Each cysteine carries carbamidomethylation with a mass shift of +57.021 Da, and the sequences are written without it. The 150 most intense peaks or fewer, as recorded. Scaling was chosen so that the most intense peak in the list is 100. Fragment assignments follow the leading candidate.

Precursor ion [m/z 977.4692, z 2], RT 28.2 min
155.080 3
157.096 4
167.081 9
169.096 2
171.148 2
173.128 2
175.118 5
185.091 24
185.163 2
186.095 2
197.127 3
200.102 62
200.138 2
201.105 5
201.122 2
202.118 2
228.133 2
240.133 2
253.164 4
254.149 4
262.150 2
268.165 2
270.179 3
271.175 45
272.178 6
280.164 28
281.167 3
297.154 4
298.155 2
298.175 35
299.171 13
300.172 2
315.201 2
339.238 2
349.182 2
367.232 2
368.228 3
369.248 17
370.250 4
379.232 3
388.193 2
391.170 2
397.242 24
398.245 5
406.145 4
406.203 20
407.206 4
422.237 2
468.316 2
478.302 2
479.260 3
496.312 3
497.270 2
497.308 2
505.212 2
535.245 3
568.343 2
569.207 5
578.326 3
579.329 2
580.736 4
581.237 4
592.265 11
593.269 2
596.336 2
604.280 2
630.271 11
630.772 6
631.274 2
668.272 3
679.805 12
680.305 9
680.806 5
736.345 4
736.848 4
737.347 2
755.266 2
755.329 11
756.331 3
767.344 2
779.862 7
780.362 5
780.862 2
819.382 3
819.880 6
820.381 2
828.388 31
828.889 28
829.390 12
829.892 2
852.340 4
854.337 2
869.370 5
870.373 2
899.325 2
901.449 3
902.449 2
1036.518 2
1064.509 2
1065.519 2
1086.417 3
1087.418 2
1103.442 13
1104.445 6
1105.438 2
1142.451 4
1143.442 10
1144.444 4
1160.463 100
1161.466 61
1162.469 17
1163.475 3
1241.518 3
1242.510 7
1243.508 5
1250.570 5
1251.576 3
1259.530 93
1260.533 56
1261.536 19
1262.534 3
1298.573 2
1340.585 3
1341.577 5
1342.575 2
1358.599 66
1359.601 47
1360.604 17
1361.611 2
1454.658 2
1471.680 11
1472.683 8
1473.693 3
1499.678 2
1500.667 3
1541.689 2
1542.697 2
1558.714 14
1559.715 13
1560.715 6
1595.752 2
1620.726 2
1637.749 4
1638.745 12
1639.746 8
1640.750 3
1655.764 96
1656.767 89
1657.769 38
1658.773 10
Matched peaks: y1 = 175.118, y2 = 262.150, y3 = 349.182, y4 = 406.203, y5 = 535.245, y6 = 592.265, y7 = 755.329, y8 = 869.370, y10 = 1103.442, y11 = 1160.463, y11++ = 580.736, y12 = 1259.530, y12++ = 630.271, y13 = 1358.599, y13++ = 679.805, y14 = 1471.680, y14++ = 736.345, y15 = 1558.714, y15++ = 779.862, y16 = 1655.764, y16++ = 828.388, b3 = 200.102, b4 = 299.171, b7 = 596.336, y4-H2O = 388.193, y8-NH3 = 852.340, y10-NH3 = 1086.417, y11-H2O = 1142.451, y11-NH3 = 1143.442, y12-H2O = 1241.518, y12-NH3 = 1242.510, y13-H2O = 1340.585, y13-NH3 = 1341.577, y14-NH3 = 1454.658, y15-NH3 = 1541.689, y16-H2O = 1637.749, y16-NH3 = 1638.745, y16-H2O++ = 819.382, y16-NH3++ = 819.880, b7-H2O = 578.326, a4 = 271.175, a7 = 568.343, int GV = 157.096, int PS-H2O = 167.081, int SI-CO = 173.128, int PS = 185.091, int VP = 197.127, int SI = 201.122, int AGV = 228.133, int GVP = 254.149, int PSI-H2O = 280.164, int PSI = 298.175, int IVVG = 369.248, int VGD[Dehydrated]H = 391.170, int VPSI = 397.242, int GD[Dehydrated]HN = 406.145, int PSIVV = 496.312, int PS M+1 = 186.095, b3 M+1 = 201.105, a4 M+1 = 272.178, int PSI-H2O M+1 = 281.167, b4 M+1 = 300.172, int IVVG M+1 = 370.250, int VPSI M+1 = 398.245, y4 M+1 = 407.206, b7-H2O M+1 = 579.329, y11++ M+1 = 581.237, y6 M+1 = 593.269, y12++ M+1 = 630.772, y12++ M+2 = 631.274, y13++ M+1 = 680.305, y13++ M+2 = 680.806, y14++ M+1 = 736.848, y14++ M+2 = 737.347, y7 M+1 = 756.331, y15++ M+1 = 780.362, y15++ M+2 = 780.862, y16-NH3++ M+1 = 820.381, y16++ M+1 = 828.889, y16++ M+2 = 829.390, y16++ M+3 = 829.892, y8 M+1 = 870.373, y10-NH3 M+1 = 1087.418, y10 M+1 = 1104.445, y11-NH3 M+1 = 1144.444, y11 M+1 = 1161.466, y11 M+2 = 1162.469, y11 M+3 = 1163.475, y12-NH3 M+1 = 1243.508, y12 M+1 = 1260.533, y12 M+2 = 1261.536, y12 M+3 = 1262.534, y13-NH3 M+1 = 1342.575, y13 M+1 = 1359.601, y13 M+2 = 1360.604, y13 M+3 = 1361.611, y14 M+1 = 1472.683, y14 M+2 = 1473.693, y15-NH3 M+1 = 1542.697, y15 M+1 = 1559.715, y15 M+2 = 1560.715, y16-NH3 M+1 = 1639.746, y16-NH3 M+2 = 1640.750, y16 M+1 = 1656.767, y16 M+2 = 1657.769, y16 M+3 = 1658.773
Candidates: {"AAGVPSIVVGD[Dehydrated]HNYGEGSSR": "strong"}
Modifications: dehydration on D11; Monoisotopic mass: 1952.9341 Da; Precursor error: -5.2 ppm; Share of listed intensity explained: 93%; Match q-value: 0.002; Order taken from the database: A1-G3, D11-H12

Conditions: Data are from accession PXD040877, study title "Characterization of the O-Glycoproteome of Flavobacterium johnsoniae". organism=Flavobacterium johnsoniae UW101. Recorded for this sample: strain: UW101; material: soluble fraction; extract: SDS-PAGE gel bands, trypsin digest. Enzyme: trypsin. Note that the instrument was Orbitrap Fusion Lumos.